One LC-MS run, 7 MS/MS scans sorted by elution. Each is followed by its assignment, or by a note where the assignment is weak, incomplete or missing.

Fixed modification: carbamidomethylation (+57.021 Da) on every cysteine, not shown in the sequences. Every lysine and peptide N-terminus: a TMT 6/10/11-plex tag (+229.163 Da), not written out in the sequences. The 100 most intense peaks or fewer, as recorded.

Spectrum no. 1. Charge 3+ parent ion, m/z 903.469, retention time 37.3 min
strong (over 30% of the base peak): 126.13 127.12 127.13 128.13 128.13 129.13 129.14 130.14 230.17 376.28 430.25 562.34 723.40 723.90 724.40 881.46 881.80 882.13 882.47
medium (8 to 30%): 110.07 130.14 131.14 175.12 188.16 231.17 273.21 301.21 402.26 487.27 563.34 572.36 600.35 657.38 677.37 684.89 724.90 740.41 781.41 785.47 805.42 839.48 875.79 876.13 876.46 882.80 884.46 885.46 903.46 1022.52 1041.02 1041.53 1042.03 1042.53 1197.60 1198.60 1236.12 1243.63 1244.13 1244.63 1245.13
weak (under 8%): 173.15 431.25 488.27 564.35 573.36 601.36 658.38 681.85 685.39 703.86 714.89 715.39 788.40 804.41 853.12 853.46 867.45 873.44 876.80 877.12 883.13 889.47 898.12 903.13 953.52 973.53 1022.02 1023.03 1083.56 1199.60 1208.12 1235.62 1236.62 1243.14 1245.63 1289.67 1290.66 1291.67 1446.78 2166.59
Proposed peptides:
1. AEGLGM(+15.99)VNEDGTVINRQN(+0.98)GEK with an M+2 precursor: very likely, 90%
Monoisotopic mass: 2705.3696 Da
Taxon: Mus musculus
Order not shown by the fragments: V7-D10, G11-R16, G19-E20
Annotation:
  230.17 cleaved tag
  881.80 parent-CH4SO+++ 13C
  882.13 parent-CH4SO+++ 13C2
  562.34 y3
  129.13 reporter ion
  127.12 reporter ion
  127.13 reporter ion
  723.40 y11++
  723.90 y11++ 13C
  129.14 reporter ion
  882.47 parent-CH4SO+++ 13C3
  130.14 reporter ion
  128.13 reporter ion
  128.13 reporter ion
  724.40 y11++ 13C2
  376.28 y1
  430.25 b2
  881.46 parent-CH4SO+++
  126.13 reporter ion
  131.14 reporter ion
  487.27 b3
  301.21 b1
  563.34 y3 13C
  600.35 b4
  657.38 b5
  130.14 reporter ion
  273.21 a1
  572.36 a4
  1198.60 b10-CH4SO 13C
  1197.60 b10-CH4SO
  724.90 y11++ 13C3
  839.48 b7-CH4SO
  231.17 cleaved tag 13C
  740.41 b6-CH4SO
  402.26 a2
  805.42 y5
  677.37 y4
  788.40 y5-NH3
  658.38 b5 13C
  601.36 b4 13C
  488.27 b3 13C
  564.35 y3 13C2
  804.41 b6
  1199.60 b10-CH4SO 13C2
  715.39 y11-NH3++ 13C
  714.89 y11-NH3++
  573.36 a4 13C
  431.25 b2 13C

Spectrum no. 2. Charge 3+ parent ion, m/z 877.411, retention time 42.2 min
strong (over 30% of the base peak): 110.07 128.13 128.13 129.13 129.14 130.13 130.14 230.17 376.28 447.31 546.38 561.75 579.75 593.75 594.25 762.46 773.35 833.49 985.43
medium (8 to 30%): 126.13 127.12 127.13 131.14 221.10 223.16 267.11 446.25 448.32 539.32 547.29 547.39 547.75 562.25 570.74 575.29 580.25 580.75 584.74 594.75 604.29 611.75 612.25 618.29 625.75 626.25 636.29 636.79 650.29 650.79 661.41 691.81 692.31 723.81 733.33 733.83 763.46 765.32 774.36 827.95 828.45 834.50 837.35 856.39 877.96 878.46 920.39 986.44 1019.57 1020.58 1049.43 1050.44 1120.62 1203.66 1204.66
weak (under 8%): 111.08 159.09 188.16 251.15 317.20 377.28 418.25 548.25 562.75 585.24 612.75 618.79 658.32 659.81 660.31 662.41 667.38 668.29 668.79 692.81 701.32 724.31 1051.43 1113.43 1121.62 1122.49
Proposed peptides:
1. SEEM(+31.99)DMEHIM(+15.99)TWATDVAK: toss-up, 55%
2. SEEMDM(+31.99)EHIM(+15.99)TWATDVAK: long shot, 35%
The peaks do not settle the modification site.
Taxon: Mus musculus
Annotation under the best match:
  110.07 imm. H
  376.28 y1
  230.17 cleaved tag
  546.38 y3
  447.31 y2
  129.13 reporter ion
  130.13 reporter ion
  129.14 reporter ion
  833.49 y6
  762.46 y5
  128.13 reporter ion
  130.14 reporter ion
  128.13 reporter ion
  127.12 reporter ion
  131.14 reporter ion
  127.13 reporter ion
  661.41 y4
  1019.57 y7
  1203.66 y9-CH4SO
  625.75 b8++
  575.29 b3
  446.25 b2
  834.50 y6 13C
  547.39 y3 13C
  763.46 y5 13C
  626.25 b8++ 13C
  1204.66 y9-CH4SO 13C
  1120.62 y8
  448.32 y2 13C
  126.13 reporter ion
  223.16 int HI-CO
  1020.58 y7 13C
  547.29 a3
  267.11 int EH
  317.20 b1
  377.28 y1 13C
  662.41 y4 13C
  1113.43 b7
  1121.62 y8 13C
  418.25 a2
  111.08 imm. H 13C
  251.15 int HI
  159.09 imm. W
  548.25 int IM(+15.99)TW

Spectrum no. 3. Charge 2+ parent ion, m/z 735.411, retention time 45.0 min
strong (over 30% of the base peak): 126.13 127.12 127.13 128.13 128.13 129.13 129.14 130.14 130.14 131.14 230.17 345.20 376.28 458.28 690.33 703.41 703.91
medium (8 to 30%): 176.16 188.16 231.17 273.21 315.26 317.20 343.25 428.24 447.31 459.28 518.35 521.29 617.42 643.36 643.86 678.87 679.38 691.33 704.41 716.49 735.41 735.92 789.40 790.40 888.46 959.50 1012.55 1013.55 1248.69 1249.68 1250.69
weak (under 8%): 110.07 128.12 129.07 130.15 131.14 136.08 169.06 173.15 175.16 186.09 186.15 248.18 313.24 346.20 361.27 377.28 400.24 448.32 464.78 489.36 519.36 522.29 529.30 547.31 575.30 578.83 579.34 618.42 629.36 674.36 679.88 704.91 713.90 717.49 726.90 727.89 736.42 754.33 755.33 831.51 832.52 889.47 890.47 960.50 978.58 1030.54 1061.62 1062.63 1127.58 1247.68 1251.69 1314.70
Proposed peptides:
1. DM(+15.99)FDVVAAK: near certain, 99%
Monoisotopic mass: 1468.8001 Da
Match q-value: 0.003
Taxon: Mus musculus
Order not shown by the fragments: none
Annotation:
  130.14 reporter ion
  230.17 cleaved tag
  703.41 parent-CH4SO++
  703.91 parent-CH4SO++ 13C
  690.33 b4-CH4SO
  128.13 reporter ion
  129.14 reporter ion
  128.13 reporter ion
  130.14 reporter ion
  127.12 reporter ion
  129.13 reporter ion
  376.28 y1
  126.13 reporter ion
  345.20 b1
  127.13 reporter ion
  131.14 reporter ion
  518.35 y3
  447.31 y2
  704.41 parent-CH4SO++ 13C2
  716.49 y5
  617.42 y4
  691.33 b4-CH4SO 13C
  888.46 b6-CH4SO
  789.40 b5-CH4SO
  317.20 a1
  959.50 b7-CH4SO
  428.24 b2-CH4SO
  231.17 cleaved tag 13C
  790.40 b5-CH4SO 13C
  448.32 y2 13C
  831.51 y6
  704.91 parent-CH4SO++ 13C3
  889.47 b6-CH4SO 13C
  717.49 y5 13C
  519.36 y3 13C
  754.33 b4
  575.30 b3-CH4SO
  377.28 y1 13C
  346.20 b1 13C
  960.50 b7-CH4SO 13C
  618.42 y4 13C
  1030.54 b8-CH4SO
  1061.62 y8-CH4SO
  978.58 y7
  726.90 parent-NH3++
  832.52 y6 13C
  755.33 b4 13C
  131.14 reporter ion
  130.15 reporter ion
  128.12 reporter ion
  890.47 b6-CH4SO 13C2
  1062.63 y8-CH4SO 13C

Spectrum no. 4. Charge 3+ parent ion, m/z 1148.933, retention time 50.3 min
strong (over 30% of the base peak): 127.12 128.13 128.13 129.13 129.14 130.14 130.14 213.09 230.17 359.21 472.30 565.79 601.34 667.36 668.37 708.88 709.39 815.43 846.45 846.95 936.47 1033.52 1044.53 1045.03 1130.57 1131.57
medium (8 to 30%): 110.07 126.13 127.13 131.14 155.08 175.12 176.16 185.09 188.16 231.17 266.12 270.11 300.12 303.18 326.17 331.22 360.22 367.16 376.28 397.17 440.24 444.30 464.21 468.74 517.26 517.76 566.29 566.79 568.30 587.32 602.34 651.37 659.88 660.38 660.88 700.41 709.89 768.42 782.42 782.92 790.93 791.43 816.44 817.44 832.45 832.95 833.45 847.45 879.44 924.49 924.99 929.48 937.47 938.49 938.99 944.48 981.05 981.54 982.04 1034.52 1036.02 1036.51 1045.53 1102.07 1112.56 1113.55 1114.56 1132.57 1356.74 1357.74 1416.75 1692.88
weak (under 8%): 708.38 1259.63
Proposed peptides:
1. EIEVDEKDFQPSPDLIPPGPDVQHQR with an M+1 precursor: near certain, 99%
Monoisotopic mass: 3442.7774 Da
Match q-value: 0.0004
Taxon: Mus musculus
Order not shown by the fragments: P11-S12, P13-D14, P20-D21
Annotation:
  667.36 y5
  230.17 cleaved tag
  708.88 b8++
  1130.57 y10
  359.21 b1
  846.45 b10++
  128.13 reporter ion
  130.14 reporter ion
  846.95 b10++ 13C
  129.13 reporter ion
  130.14 reporter ion
  129.14 reporter ion
  1131.57 y10 13C
  128.13 reporter ion
  709.39 b8++ 13C
  815.43 b5
  601.34 b3
  565.79 y10++
  213.09 int PD
  1045.03 b14++ 13C
  936.47 y8
  1044.53 b14++
  127.12 reporter ion
  1033.52 y9
  472.30 b2
  668.37 y5 13C
  566.29 y10++ 13C
  816.44 b5 13C
  331.22 a1
  464.21 int PPGPD
  847.45 b10++ 13C2
  709.89 b8++ 13C2
  517.26 y9++
  602.34 b3 13C
  127.13 reporter ion
  131.14 reporter ion
  1045.53 b14++ 13C2
  782.92 b9++ 13C
  937.47 y8 13C
  440.24 y3
  1132.57 y10 13C2
  326.17 int PDL
  1034.52 y9 13C
  175.12 y1
  444.30 a2
  1112.56 y10-H2O
  566.79 y10++ 13C2
  938.49 b12++
  367.16 int PGPD
  517.76 y9++ 13C
  938.99 b12++ 13C
  303.18 y2
  651.37 b7++
  879.44 y7
  1036.02 b14-NH3++
  468.74 y8++
  782.42 b9++
  700.41 b4
  1357.74 y12 13C
  110.07 imm. H
  126.13 reporter ion
  568.30 y4
  185.09 int PS
  155.08 int PG
  817.44 b5 13C2
  1036.51 b14-NH3++ 13C
  397.17 int PSPD
  300.12 int SPD
  1356.74 y12
  231.17 cleaved tag 13C
  270.11 int GPD
  929.48 b12-H2O++
  266.12 int QH
  944.48 b6
  1416.75 b8
  360.22 b1 13C

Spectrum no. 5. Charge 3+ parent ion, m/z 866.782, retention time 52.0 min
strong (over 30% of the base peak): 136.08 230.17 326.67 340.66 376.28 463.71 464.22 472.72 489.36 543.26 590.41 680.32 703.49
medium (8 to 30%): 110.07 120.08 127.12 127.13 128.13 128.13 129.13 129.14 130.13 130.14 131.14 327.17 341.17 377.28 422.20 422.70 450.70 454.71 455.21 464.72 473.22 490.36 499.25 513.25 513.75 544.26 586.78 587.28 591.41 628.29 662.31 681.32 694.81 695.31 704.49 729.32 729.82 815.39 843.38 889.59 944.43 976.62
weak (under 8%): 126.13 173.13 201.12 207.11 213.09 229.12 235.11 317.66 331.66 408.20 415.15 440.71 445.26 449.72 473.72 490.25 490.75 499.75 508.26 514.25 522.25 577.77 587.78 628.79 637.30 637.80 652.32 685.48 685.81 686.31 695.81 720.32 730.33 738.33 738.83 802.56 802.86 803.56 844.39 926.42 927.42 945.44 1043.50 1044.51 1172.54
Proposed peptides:
1. TDD(-18.01)HYTVETDSFSSVLTIK: toss-up, 40%
2. TD(-18.01)DHYTVETDSFSSVLTIK: toss-up, 40%
3. T(-18.01)DDHYTVETDSFSSVLTIK: long shot, 5%
The peaks do not settle the modification site.
Taxon: Mus musculus
Annotation under the best match:
  376.28 y1
  463.71 b6-H2O++
  590.41 y3
  489.36 y2
  543.26 b3
  703.49 y4
  464.22 b6-H2O++ 13C
  680.32 b4
  340.66 b4++
  472.72 b6++
  136.08 imm. Y
  230.17 cleaved tag
  130.14 reporter ion
  128.13 reporter ion
  586.78 b8++
  513.25 b7-H2O++
  422.20 b5++
  130.13 reporter ion
  129.13 reporter ion
  129.14 reporter ion
  473.22 b6++ 13C
  128.13 reporter ion
  127.13 reporter ion
  127.12 reporter ion
  704.49 y4 13C
  587.28 b8++ 13C
  729.82 b11-H2O++ 13C
  591.41 y3 13C
  843.38 b5
  729.32 b11-H2O++
  694.81 b10++
  377.28 y1 13C
  131.14 reporter ion
  490.36 y2 13C
  341.17 b4++ 13C
  681.32 b4 13C
  544.26 b3 13C
  464.72 b6-H2O++ 13C2
  513.75 b7-H2O++ 13C
  695.31 b10++ 13C
  120.08 imm. F
  110.07 imm. H
  944.43 b6
  662.31 b4-H2O
  422.70 b5++ 13C
  815.39 a5
  628.29 b9-H2O++
  976.62 y7
  889.59 y6
  738.33 b11++
  1043.50 b7
  173.13 int TV-CO
  686.31 b10-H2O++ 13C
  802.56 y5
  628.79 b9-H2O++ 13C
  844.39 b5 13C
  126.13 reporter ion
  652.32 a4
  926.42 b6-H2O
  738.83 b11++ 13C
  685.81 b10-H2O++
  201.12 int TV
  522.25 b7++
  331.66 b4-H2O++
  945.44 b6 13C
  637.30 b9++
  577.77 b8-H2O++
  587.78 b8++ 13C2
  473.72 b6++ 13C2
  1044.51 b7 13C
  1172.54 b8
  637.80 b9++ 13C
  514.25 b7-H2O++ 13C2
  229.12 int VE
  207.11 int SF-CO
  730.33 b11-H2O++ 13C2
  695.81 b10++ 13C2
  685.48 y4-H2O
  802.86 b12-H2O++
  803.56 y5 13C
  235.11 int SF
  927.42 b6-H2O 13C

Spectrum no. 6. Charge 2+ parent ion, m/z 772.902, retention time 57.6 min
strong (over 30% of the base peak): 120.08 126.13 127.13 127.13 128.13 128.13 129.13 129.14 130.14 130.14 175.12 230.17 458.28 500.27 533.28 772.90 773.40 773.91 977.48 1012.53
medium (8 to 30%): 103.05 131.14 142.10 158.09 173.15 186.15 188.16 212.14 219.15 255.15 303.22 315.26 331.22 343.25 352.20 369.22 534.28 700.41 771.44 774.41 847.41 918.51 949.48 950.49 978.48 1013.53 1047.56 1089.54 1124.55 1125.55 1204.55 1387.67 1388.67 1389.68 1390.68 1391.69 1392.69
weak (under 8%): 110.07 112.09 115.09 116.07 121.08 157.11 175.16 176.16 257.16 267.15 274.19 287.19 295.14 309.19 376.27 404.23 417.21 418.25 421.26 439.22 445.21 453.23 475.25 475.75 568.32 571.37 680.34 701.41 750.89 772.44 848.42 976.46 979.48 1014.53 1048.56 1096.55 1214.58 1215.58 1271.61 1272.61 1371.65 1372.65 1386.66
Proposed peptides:
1. TSDFD(-18.01)TVFFVR: likely, 80%
2. TSDFDT(-18.01)VFFVR: long shot, 10%
The peaks do not settle the modification site.
Taxon: Mus musculus
Annotation under the best match:
  120.08 imm. F
  230.17 cleaved tag
  127.13 reporter ion
  175.12 y1
  129.13 reporter ion
  128.13 reporter ion
  127.13 reporter ion
  128.13 reporter ion
  126.13 reporter ion
  129.14 reporter ion
  130.14 reporter ion
  130.14 reporter ion
  533.28 b3
  773.91 parent++ 13C2
  977.48 b7
  772.90 parent++
  773.40 parent++ 13C
  1012.53 y8
  131.14 reporter ion
  949.48 a7
  1013.53 y8 13C
  950.49 a7 13C
  158.09 y1-NH3
  1124.55 b8
  331.22 b1
  1125.55 b8 13C
  978.48 b7 13C
  303.22 a1
  774.41 parent++ 13C3
  534.28 b3 13C
  112.09 imm. R-NH3
  1096.55 a8
  121.08 imm. F 13C
  445.21 int FD(-18.01)TV
  257.16 y2-NH3
  1014.53 y8 13C2
  979.48 b7 13C2
  421.26 y3
  418.25 b2
  1215.58 y10 13C
  274.19 y2
  1214.58 y10
  404.23 y3-NH3
  680.34 b4
  1272.61 b9 13C
  157.11 y1-H2O
  1271.61 b9
  568.32 y4

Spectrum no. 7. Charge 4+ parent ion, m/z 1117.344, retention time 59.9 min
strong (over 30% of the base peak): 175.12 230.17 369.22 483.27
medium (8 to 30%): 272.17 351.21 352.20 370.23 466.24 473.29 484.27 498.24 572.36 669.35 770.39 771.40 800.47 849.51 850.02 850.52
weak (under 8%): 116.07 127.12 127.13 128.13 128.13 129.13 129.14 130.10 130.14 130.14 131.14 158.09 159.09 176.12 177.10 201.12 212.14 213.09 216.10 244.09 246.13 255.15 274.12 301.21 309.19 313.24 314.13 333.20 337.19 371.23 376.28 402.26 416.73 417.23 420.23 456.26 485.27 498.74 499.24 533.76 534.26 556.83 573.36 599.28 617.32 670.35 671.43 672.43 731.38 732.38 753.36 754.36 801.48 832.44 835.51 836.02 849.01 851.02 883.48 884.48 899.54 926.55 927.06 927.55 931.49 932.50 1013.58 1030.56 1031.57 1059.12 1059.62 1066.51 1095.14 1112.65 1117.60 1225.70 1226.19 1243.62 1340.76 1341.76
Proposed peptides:
1. ATAVVEVNVLDKPGPPAAFDITDVTNESCLLTWNPPR with an M+1 precursor: very likely, 95%
Monoisotopic mass: 4464.3405 Da
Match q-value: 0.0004
Taxon: Mus musculus
Order not shown by the fragments: L10-D11, P13-G14, P15-A17, A18-E27, S28-L30
Annotation:
  369.22 y3
  175.12 y1
  483.27 y4
  230.17 cleaved tag
  849.51 b12++
  850.02 b12++ 13C
  370.23 y3 13C
  770.39 y6
  669.35 y5
  572.36 b4
  800.47 b6
  850.52 b12++ 13C2
  272.17 y2
  473.29 b3
  484.27 y4 13C
  351.21 y3-H2O
  466.24 y4-NH3
  352.20 y3-NH3
  771.40 y6 13C
  671.43 b5
  927.06 b14++ 13C
  1340.76 b11
  255.15 y2-NH3
  129.13 reporter ion
  670.35 y5 13C
  883.48 y7
  1341.76 b11 13C
  130.14 reporter ion
  899.54 b7
  128.13 reporter ion
  926.55 b14++
  402.26 b2
  1013.58 b8
  158.09 y1-NH3
  573.36 b4 13C
  130.14 reporter ion
  128.13 reporter ion
  129.14 reporter ion
  801.48 b6 13C
  127.13 reporter ion
  301.21 b1
  127.12 reporter ion
  599.28 int PPAAFD
  216.10 int TN
  201.12 int VT
  420.23 int PGPPA
  851.02 b12++ 13C3
  131.14 reporter ion
  246.13 int CL-CO
  1059.62 b17++ 13C
  1112.65 b9
  159.09 imm. W
  672.43 b5 13C
  337.19 int PPAA
  1243.62 y10
  176.12 y1 13C
  927.55 b14++ 13C2
  371.23 int TAVV
  244.09 int NE
  884.48 y7 13C
  1059.12 b17++
  274.12 int CL
  485.27 y4 13C2

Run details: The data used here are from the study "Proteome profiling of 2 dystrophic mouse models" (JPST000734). The sample was obtained from Mus musculus. Sample conditions: strain: C57BL/6 background; material: tibialis anterior muscle; health: mixed: healthy and Duchenne muscular dystrophy models; time: 16 weeks of age; multiplexed genotypes: wild type, mdx, mdx52 (3 mice each); fraction: IEF fraction 24. The proteins had been digested by trypsin. The fragmentation method was HCD, and the measurements were made on Q Exactive.